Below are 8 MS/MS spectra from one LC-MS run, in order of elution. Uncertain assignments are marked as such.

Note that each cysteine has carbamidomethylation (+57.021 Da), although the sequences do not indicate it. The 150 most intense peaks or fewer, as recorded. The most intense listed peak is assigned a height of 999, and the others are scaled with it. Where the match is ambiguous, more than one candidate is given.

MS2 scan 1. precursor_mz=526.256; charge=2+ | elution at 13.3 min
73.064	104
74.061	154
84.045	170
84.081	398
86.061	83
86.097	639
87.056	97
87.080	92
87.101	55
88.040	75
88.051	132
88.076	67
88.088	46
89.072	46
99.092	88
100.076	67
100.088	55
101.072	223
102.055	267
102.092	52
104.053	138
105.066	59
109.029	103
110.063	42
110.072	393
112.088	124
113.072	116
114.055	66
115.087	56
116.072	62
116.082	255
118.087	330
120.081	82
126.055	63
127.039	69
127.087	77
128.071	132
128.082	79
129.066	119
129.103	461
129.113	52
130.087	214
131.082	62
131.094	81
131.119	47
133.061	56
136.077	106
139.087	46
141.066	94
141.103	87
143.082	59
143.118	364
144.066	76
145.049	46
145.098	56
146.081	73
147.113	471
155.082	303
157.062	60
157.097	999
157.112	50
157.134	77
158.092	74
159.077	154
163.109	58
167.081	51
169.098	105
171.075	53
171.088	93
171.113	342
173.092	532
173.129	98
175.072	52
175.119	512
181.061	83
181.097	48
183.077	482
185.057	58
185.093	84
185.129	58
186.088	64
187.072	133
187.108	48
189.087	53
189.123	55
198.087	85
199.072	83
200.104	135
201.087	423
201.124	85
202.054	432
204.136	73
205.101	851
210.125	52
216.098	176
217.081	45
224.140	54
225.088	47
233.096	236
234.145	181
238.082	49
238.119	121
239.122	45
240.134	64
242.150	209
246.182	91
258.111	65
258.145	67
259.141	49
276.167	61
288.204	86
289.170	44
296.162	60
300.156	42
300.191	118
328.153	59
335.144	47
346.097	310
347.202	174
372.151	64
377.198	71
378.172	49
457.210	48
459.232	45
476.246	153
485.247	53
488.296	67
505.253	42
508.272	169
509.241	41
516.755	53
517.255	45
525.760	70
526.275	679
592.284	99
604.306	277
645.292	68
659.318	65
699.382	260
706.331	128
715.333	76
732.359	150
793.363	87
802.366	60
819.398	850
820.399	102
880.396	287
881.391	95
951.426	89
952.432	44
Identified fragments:
* 84.045 = immonium Q-NH3
* 87.056 = immonium N
* 101.072 = immonium Q
* 104.053 = immonium M
* 112.088 = immonium R-NH3
* 129.113 = immonium R
* 143.118 = a2
* 158.092 = y1-NH3
* 171.113 = b2
* 175.119 = y1
* 240.134 = b3-H2O
* 258.145 = b3
* 377.198 = y3
* 505.253 = y4
* 592.284 = y5
* 706.331 = y6
* 793.363 = y7
* 880.396 = y8
* 881.391 = y8 isotope
* 951.426 = y9
* 952.432 = y9 isotope
Likeliest peptide: VASSNSQAMR as its M+1 isotope, fairly confident

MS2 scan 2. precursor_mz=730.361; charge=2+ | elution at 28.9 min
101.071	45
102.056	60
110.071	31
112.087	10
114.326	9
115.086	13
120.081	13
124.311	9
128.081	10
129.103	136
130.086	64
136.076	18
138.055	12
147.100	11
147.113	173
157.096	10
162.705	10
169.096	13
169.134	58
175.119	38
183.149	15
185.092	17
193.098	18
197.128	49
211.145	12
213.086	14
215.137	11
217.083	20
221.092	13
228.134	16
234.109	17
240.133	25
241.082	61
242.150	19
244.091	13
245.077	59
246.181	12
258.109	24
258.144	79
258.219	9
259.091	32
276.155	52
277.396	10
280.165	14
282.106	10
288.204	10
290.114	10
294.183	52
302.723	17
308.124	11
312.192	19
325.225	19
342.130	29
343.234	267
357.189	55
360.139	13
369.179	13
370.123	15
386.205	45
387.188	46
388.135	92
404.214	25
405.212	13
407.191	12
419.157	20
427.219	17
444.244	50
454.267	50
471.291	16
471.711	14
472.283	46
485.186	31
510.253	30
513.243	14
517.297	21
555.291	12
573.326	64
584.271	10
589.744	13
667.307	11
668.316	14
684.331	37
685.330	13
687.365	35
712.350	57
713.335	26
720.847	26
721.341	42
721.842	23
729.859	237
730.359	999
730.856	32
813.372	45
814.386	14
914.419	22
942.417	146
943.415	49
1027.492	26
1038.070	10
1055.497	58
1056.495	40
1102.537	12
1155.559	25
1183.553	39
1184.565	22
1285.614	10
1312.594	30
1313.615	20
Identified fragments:
* 101.071 = immonium Q
* 102.056 = immonium E
* 112.087 = immonium R-NH3
* 129.103 = y1-H2O
* 130.086 = y1-NH3
* 147.113 = y1
* 258.144 = y2-H2O
* 276.155 = y2
* 342.130 = int(TEE-H2O)
* 357.189 = b3
* 360.139 = int(TEE)
* 370.123 = int(EEE-H2O)
* 386.205 = y3-H2O
* 387.188 = y3-NH3
* 388.135 = int(EEE)
* 404.214 = y3
* 407.191 = b7^2
* 471.711 = b8^2
* 517.297 = y4
* 555.291 = b5
* 667.307 = b6-NH3
* 668.316 = b6-NH3 isotope
* 684.331 = b6
* 685.330 = b6 isotope
* 720.847 = p-H2O^2
* 721.341 = p-NH3^2
* 721.842 = p-NH3^2 isotope
* 729.859 = p^2
* 730.359 = p^2 isotope
* 730.856 = p^2 2nd isotope
* 813.372 = b7
* 914.419 = a8
* 942.417 = b8
* 943.415 = b8 isotope
* 1055.497 = b9
* 1056.495 = b9 isotope
* 1155.559 = a10
* 1183.553 = b10
* 1184.565 = b10 isotope
* 1312.594 = b11
Likeliest peptide: RAEPTEEEIQEK as its M+1 isotope, confident

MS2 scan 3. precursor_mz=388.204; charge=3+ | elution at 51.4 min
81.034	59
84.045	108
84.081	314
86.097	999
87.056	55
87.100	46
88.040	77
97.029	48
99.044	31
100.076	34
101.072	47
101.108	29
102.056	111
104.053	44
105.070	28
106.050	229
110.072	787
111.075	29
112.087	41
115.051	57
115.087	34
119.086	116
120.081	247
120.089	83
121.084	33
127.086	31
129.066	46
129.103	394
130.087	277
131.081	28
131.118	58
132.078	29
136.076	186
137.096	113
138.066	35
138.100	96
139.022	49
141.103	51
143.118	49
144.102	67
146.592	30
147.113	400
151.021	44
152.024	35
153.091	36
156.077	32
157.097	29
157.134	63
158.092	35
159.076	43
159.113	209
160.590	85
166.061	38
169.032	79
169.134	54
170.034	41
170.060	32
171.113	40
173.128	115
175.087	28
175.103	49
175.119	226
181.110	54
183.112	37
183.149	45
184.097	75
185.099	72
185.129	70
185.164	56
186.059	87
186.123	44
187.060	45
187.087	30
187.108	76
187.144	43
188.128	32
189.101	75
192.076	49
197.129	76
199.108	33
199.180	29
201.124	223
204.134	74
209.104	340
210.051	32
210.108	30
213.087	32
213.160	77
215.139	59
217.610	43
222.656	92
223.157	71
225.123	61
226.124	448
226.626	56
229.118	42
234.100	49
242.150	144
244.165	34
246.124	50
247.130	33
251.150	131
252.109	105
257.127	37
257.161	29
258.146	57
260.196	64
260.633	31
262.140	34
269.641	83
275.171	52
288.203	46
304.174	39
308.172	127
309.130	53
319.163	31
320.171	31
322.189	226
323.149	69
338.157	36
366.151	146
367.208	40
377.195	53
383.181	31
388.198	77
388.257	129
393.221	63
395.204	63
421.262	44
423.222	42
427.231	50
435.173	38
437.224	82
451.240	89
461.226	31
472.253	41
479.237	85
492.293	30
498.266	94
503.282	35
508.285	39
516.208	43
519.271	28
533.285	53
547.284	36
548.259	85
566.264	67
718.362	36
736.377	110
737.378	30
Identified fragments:
* 86.097 = immonium L/I
* 87.056 = a2
* 87.100 = immonium L/I isotope
* 88.040 = y1-H2O
* 106.050 = y1
* 110.072 = immonium H
* 111.075 = immonium H isotope
* 115.051 = b2
* 159.076 = y2-H2O
* 234.100 = b3-H2O
* 252.109 = b3
* 258.146 = int(GIS)
* 308.172 = int(VAH)
* 309.130 = b4
* 322.189 = int(AHL)
* 338.157 = a5
* 366.151 = b5
* 395.204 = int(SVAH)
* 427.231 = y4
* 437.224 = b10^2
* 451.240 = a6
* 461.226 = b6-H2O
* 479.237 = b6
* 498.266 = y5
* 548.259 = b7-H2O
* 566.264 = b7
* 718.362 = b9-H2O
* 736.377 = b9
* 737.378 = b9 isotope
Likeliest peptide: GGHGGISVAHLAS, confident

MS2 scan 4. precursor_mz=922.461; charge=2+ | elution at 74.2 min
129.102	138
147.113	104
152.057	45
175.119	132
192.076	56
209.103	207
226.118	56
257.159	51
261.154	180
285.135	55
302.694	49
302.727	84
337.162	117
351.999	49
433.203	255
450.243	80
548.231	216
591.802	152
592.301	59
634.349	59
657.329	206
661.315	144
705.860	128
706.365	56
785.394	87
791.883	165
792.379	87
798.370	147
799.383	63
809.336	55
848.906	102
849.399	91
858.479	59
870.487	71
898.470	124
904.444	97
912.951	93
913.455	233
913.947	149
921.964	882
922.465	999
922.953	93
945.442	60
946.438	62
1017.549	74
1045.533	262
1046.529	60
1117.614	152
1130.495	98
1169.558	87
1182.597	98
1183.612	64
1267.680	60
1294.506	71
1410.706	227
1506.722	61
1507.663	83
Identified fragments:
* 129.102 = y1-H2O
* 147.113 = y1
* 261.154 = y2
* 285.135 = int(FH)
* 433.203 = y4
* 548.231 = y5
* 591.802 = b11^2
* 592.301 = b11^2 isotope
* 657.329 = b7
* 661.315 = y6
* 705.860 = b13^2
* 706.365 = b13^2 isotope
* 785.394 = b8
* 791.883 = b15^2
* 792.379 = b15^2 isotope
* 798.370 = y7
* 848.906 = b16^2
* 898.470 = b9
* 912.951 = p-H2O^2
* 913.455 = p-NH3^2
* 945.442 = y8
* 946.438 = y8 isotope
* 1017.549 = a10
* 1045.533 = b10
* 1046.529 = b10 isotope
* 1169.558 = y10-NH3
* 1182.597 = b11
* 1410.706 = b13
Likeliest peptide: RTVAGGDQIFHLDGDNK as its M+1 isotope, confident

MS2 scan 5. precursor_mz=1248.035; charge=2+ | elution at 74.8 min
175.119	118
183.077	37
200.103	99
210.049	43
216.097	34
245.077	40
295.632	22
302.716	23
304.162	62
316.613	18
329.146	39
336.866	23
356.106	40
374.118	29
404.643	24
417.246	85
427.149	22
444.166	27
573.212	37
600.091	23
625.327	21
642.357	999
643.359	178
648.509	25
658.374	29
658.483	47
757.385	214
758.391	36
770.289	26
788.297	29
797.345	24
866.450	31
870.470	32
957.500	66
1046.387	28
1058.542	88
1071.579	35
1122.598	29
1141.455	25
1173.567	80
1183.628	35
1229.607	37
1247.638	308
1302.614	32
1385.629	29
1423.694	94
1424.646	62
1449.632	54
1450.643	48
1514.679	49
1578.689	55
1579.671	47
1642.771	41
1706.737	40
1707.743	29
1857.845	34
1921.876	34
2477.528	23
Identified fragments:
* 175.119 = y1
* 183.077 = b2-NH3
* 200.103 = b2
* 216.097 = int(SQ)
* 245.077 = int(ED)
* 304.162 = y2
* 329.146 = b3
* 356.106 = int(EDE-H2O)
* 374.118 = int(EDE)
* 417.246 = y3
* 427.149 = b4-NH3
* 444.166 = b4
* 573.212 = b5
* 625.327 = y5-NH3
* 642.357 = y5
* 643.359 = y5 isotope
* 757.385 = y6
* 758.391 = y6 isotope
* 770.289 = b7-H2O
* 788.297 = b7
* 870.470 = y7
* 957.500 = y8
* 1058.542 = y9
* 1173.567 = y10
* 1302.614 = y11
* 1449.632 = y12
* 1450.643 = y12 isotope
* 1578.689 = y13
* 1706.737 = y14
* 1707.743 = y14 isotope
* 1857.845 = y16-CH4SO
* 1921.876 = y16
Likeliest peptide: AQEDESQQEM(ox)EDTSIDPQLER as its M+1 isotope, confident

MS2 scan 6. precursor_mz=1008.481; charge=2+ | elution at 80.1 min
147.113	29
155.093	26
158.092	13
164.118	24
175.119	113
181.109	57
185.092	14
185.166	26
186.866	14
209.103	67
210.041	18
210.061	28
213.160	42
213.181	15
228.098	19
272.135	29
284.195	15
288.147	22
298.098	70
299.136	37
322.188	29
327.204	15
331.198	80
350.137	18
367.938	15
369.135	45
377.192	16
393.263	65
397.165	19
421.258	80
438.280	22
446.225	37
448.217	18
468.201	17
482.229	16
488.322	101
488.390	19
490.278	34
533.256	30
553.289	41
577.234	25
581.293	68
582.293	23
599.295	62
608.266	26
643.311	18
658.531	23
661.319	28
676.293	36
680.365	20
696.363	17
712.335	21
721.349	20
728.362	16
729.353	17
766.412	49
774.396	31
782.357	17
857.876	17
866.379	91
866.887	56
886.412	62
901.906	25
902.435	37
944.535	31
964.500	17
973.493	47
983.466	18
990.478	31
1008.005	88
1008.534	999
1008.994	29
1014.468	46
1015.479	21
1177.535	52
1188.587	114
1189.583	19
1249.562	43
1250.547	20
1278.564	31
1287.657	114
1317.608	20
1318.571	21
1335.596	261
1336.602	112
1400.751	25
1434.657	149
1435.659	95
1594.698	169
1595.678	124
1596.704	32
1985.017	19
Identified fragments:
* 158.092 = y1-NH3
* 175.119 = y1
* 181.109 = int(AH-CO)
* 185.166 = a2
* 209.103 = int(AH)
* 213.160 = b2
* 272.135 = y2-NH3
* 284.195 = b3
* 298.098 = int(HC)
* 322.188 = int(LAH)
* 369.135 = int(AHC)
* 393.263 = a4
* 397.165 = int(HCV)
* 421.258 = b4
* 468.201 = int(AHCV)
* 553.289 = a5
* 581.293 = b5
* 582.293 = b5 isotope
* 599.295 = y4
* 680.365 = b6
* 782.357 = b14^2
* 857.876 = y14-NH3^2
* 866.379 = y14^2
* 866.887 = y14^2 isotope
* 886.412 = y7
* 901.906 = y15^2
* 983.466 = b9-H2O
* 1014.468 = y8
* 1015.479 = y8 isotope
* 1177.535 = y9
* 1278.564 = y10
* 1317.608 = y11-H2O
* 1318.571 = y11-NH3
* 1335.596 = y11
* 1336.602 = y11 isotope
* 1434.657 = y12
* 1435.659 = y12 isotope
* 1594.698 = y13
Likeliest peptide: VLAHCVGTYQGTEFYNR as its M+1 isotope, confident

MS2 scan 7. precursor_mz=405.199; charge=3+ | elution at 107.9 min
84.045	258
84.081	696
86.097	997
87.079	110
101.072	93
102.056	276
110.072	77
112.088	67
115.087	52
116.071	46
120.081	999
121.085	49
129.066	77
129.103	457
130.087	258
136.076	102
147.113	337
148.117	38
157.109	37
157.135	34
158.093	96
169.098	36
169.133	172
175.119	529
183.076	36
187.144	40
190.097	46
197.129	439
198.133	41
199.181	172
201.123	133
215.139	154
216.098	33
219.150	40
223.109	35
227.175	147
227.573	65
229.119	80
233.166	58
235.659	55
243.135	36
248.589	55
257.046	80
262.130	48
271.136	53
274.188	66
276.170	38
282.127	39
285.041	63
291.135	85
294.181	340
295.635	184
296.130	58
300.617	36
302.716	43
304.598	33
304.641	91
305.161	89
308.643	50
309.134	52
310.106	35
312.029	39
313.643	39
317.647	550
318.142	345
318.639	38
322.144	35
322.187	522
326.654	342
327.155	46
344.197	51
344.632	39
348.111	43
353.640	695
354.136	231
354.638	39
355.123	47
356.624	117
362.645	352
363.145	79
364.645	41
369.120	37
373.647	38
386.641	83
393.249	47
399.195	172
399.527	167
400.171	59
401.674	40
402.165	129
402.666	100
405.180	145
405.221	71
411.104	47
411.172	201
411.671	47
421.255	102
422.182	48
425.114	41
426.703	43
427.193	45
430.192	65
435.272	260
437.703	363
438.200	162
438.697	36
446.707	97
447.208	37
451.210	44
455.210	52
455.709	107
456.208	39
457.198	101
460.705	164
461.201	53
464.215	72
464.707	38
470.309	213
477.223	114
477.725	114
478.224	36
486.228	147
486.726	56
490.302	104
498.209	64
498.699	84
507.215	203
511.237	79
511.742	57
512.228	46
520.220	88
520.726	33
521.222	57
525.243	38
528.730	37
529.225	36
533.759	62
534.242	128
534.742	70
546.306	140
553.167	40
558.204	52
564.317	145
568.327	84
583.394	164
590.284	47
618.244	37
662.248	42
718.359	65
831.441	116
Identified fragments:
* 84.045 = immonium E-H2O
* 84.081 = immonium K-NH3
* 86.097 = immonium L/I
* 102.056 = a1
* 120.081 = immonium F
* 121.085 = immonium F isotope
* 129.103 = y1-H2O
* 130.087 = y1-NH3
* 147.113 = y1
* 148.117 = y1 isotope
* 197.129 = y3^2
* 215.139 = a2
* 243.135 = b2
* 276.170 = y2-H2O
* 294.181 = y2
* 322.144 = y5^2
* 344.197 = int(PVF)
* 393.249 = y3
* 399.195 = p-H2O^3
* 399.527 = p-H2O^3 isotope
* 426.703 = y7-H2O^2
* 427.193 = y7-NH3^2
* 477.223 = y8-H2O^2
* 477.725 = y8-H2O^2 isotope
* 478.224 = y8-H2O^2 2nd isotope
* 486.228 = y8^2
* 486.726 = y8^2 isotope
* 490.302 = y4
Likeliest peptide: ELTNIDPVFK with a calcium ion in place of two protons (+37.947 Da); the site is not settled, tentative; else CRFDAELFR, doubtful
Another sequence also explains some of the peaks.

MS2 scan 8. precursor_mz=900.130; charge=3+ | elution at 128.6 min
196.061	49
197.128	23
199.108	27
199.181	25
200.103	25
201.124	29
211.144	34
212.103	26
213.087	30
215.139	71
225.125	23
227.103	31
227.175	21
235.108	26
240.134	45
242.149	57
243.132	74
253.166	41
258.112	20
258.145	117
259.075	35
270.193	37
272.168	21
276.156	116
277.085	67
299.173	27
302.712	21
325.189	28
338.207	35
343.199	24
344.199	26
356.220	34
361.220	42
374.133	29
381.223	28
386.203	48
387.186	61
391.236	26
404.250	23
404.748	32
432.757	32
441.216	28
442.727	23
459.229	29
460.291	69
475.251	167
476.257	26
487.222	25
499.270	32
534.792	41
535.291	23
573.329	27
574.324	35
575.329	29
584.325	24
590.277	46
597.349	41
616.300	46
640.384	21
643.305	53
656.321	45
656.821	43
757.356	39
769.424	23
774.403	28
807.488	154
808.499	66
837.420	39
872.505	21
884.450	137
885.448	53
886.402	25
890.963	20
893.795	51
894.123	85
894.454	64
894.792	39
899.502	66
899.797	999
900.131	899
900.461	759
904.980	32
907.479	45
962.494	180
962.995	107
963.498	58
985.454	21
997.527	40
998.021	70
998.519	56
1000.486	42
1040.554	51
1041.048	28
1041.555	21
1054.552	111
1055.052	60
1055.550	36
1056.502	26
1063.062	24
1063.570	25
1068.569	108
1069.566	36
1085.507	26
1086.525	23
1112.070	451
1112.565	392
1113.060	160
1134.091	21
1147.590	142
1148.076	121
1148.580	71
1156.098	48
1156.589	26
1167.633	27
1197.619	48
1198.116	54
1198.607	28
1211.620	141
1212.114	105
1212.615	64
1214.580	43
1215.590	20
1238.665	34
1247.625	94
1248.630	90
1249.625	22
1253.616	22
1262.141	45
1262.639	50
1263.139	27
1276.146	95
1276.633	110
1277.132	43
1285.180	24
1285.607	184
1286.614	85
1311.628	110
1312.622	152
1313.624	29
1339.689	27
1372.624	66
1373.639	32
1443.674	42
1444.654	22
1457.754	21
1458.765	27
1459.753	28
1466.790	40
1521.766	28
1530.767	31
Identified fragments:
* 200.103 = int(AQ)
* 215.139 = int(LE-CO)
* 225.125 = int(LE-H2O)
* 242.149 = int(QL)
* 243.132 = int(LE)
* 253.166 = b2-NH3
* 258.145 = y2-H2O
* 270.193 = b2
* 276.156 = y2
* 381.223 = b3-NH3
* 386.203 = y3-H2O
* 387.186 = y3-NH3
* 442.727 = b7^2
* 475.251 = y4
* 476.257 = y4 isotope
* 499.270 = b8^2
* 534.792 = b9^2
* 535.291 = b9^2 isotope
* 584.325 = b10^2
* 590.277 = y5
* 616.300 = y11^2
* 640.384 = b5
* 757.356 = y14-NH3^2
* 769.424 = b6
* 774.403 = y7
* 884.450 = b7
* 885.448 = b7 isotope
* 893.795 = p-H2O^3
* 894.123 = p-H2O^3 isotope
* 894.454 = p-H2O^3 2nd isotope
* 894.792 = p-H2O^3 3rd isotope
* 899.797 = p^3
* 900.131 = p^3 isotope
* 900.461 = p^3 2nd isotope
* 904.980 = b16^2
* 907.479 = y17^2
* 962.494 = b17^2
* 962.995 = b17^2 isotope
* 963.498 = b17^2 2nd isotope
* 997.527 = b8
* 998.021 = b18^2
* 998.519 = b18^2 isotope
* 1054.552 = b19^2
* 1055.052 = b19^2 isotope
* 1055.550 = b19^2 2nd isotope
* 1068.569 = b9
* 1069.566 = b9 isotope
* 1085.507 = y20-NH3^2
* 1112.070 = b20^2
* 1112.565 = b20^2 isotope
* 1113.060 = b20^2 2nd isotope
* 1147.590 = b21^2
* 1167.633 = b10
* 1211.620 = b22^2
* 1212.114 = b22^2 isotope
* 1212.615 = b22^2 2nd isotope
* 1214.580 = y22^2
* 1238.665 = b11
* 1276.146 = b23^2
* 1466.790 = b13
* 1530.767 = y14
Likeliest peptide: IRQLEEDLAVAVEARDDALDAQEK as its M+1 isotope, confident

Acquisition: Species listed for the study: Caenorhabditis elegans and Homo sapiens. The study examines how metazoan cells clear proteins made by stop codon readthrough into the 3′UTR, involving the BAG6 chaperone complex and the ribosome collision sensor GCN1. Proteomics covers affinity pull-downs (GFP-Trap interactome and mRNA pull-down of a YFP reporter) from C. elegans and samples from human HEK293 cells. Peptides were produced with trypsin as the protease. Tandem mass spectra were obtained on Q Exactive HF by means of HCD fragmentation.